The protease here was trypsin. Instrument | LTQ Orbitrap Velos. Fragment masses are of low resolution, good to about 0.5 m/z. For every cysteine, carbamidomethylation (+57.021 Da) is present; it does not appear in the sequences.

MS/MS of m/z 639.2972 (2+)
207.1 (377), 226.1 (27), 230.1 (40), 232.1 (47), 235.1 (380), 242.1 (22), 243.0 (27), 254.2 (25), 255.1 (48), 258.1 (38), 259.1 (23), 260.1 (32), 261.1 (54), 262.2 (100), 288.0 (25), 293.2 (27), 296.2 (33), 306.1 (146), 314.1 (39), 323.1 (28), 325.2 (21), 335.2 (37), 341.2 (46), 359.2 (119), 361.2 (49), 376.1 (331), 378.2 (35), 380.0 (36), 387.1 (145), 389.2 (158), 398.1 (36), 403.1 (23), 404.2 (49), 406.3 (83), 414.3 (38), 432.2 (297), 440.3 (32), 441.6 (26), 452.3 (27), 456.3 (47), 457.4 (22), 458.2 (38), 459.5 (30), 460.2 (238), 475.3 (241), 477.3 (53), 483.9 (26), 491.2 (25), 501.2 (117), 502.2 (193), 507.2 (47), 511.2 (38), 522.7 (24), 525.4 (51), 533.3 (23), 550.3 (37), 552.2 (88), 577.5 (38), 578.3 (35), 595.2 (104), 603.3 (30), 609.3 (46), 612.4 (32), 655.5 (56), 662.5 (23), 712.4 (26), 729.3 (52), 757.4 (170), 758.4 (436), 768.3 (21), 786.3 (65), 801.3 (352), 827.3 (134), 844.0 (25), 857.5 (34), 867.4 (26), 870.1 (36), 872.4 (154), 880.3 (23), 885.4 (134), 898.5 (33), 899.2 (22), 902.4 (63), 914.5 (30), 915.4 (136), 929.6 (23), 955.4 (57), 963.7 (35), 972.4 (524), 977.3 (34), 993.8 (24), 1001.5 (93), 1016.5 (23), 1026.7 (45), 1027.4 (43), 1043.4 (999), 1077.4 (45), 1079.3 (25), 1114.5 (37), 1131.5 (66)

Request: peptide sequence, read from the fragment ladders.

In neutral form, the 2+ precursor at m/z 639.2972 has a mass of 1276.580 Da.

y ions: C-terminus first, starting mass water plus a proton (19.018):
y2 262.2: +243.2 = a gap that fits D + K/Q, or E + N, or G + W, or R + S (order open)
y3 376.1: +113.9 = N
y4 475.3: +99.2 = V
y6 801.3: +326.0 = perhaps Y + Y
y7 915.4: +114.1 = N
y8 972.4: +57.0 = G
y9 1043.4: +71.0 = A
What is left from the last y ion to MH+: 234.2 = a gap that fits A + Y, or F + S, or H + P, or M(+15.99) + S (order open)

b ions: N-terminus first, starting mass one proton (1.007):
b2 235.1: +234.1 = a gap that fits A + Y, or F + S, or H + P, or M(+15.99) + S (order open)
b3 306.1: +71.0 = A
b5 477.3: +171.2 = a gap that fits G + N (order open)
b? 902.4: +425.1 = an unread stretch
b? 1016.5: +114.1 = N
b? 1131.5: +115.0 = D
Spacing between the final b ion and MH+ minus water: 128.1 = K/Q

So far the sequence reads {234.1}AGN{326.0}VND(K/Q), with masses in place of the unread parts.

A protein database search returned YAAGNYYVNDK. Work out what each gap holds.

YA accounts for the 234.1 gap (calc. 234.100).
YY accounts for the 326.0 gap (calc. 326.127).
Its calculated mass is 1276.572 Da, and the precursor gives 1276.580.

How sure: 99%
Explained peaks: y2 262.2; y3 376.1; y4 475.3; y6 801.3; y7 915.4; y8 972.4; y9 1043.4; b2 235.1; b3 306.1; b5 477.3; b8 902.4; b9 1016.5; b10 1131.5; y3-NH3 359.2; b5-NH3 460.2; b7-NH3 786.3; b8-NH3 885.4; a2 207.1; a4 335.2